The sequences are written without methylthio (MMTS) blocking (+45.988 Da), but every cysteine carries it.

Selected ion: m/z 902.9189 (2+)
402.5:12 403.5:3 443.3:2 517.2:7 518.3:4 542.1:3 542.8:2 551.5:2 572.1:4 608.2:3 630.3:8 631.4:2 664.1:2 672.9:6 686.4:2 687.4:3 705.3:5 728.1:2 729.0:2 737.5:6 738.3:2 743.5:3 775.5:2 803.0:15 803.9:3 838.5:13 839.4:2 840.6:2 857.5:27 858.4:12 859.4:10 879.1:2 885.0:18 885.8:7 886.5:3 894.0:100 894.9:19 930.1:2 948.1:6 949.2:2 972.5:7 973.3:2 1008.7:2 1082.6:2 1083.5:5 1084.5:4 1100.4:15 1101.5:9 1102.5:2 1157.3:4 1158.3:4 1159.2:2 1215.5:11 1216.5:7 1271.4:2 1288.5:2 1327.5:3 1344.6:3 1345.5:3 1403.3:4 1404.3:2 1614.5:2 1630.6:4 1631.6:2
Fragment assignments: 894.0: p-H2O++; 857.5: y7; 803.0: y13++; 1100.4: y9; 838.5: y14++; 858.4: y7 M+1; 402.5: y3; 1215.5: y10; 1101.5: y9 M+1; 630.3: y5; 1216.5: y10 M+1; 972.5: y8; 517.2: y4; 672.9: y11++; 737.5: y12++; 948.1: b8; 705.3: b6; 1083.5: y9-NH3; 1158.3: b10-NH3; 1157.3: b10-H2O; 1403.3: b12; 1630.6: b14; 1084.5: y9-NH3 M+1; 572.1: b5-H2O; 743.5: y6; 1344.6: y11; 1345.5: y11 M+1; 608.2: y10++; 1327.5: y11-NH3; 403.5: y3 M+1; 631.4: y5 M+1; 1631.6: b14 M+1; 1082.6: y9-H2O; 1288.5: b11; 973.3: y8 M+1; 1159.2: b10-NH3 M+1; 1404.3: b12 M+1; 949.2: b8 M+1
Peptide: EAMEEDQDNLIDKVR (almost certain, 99%)
Elemental formula: C73H121N21O30S | Share of listed intensity explained: 76% | Cleavages seen: 13 of 14 | From protein: Sterol carrier protein 2 (BEMITA_LOCUS4304, A0A9P0F0X0) | Protein positions: 432-446 | Precursor neutral mass: 1803.823 Da | Stretches of unproven order: K13-V14

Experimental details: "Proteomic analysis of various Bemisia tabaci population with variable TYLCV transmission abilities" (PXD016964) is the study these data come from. Sample: Bemisia tabaci. Recorded for this sample: material: whole adult insects; medium: cotton seedlings. The protease here was trypsin. The mass spectrometer was LTQ Orbitrap Velos. Expect fragment mass errors of up to 0.5 m/z.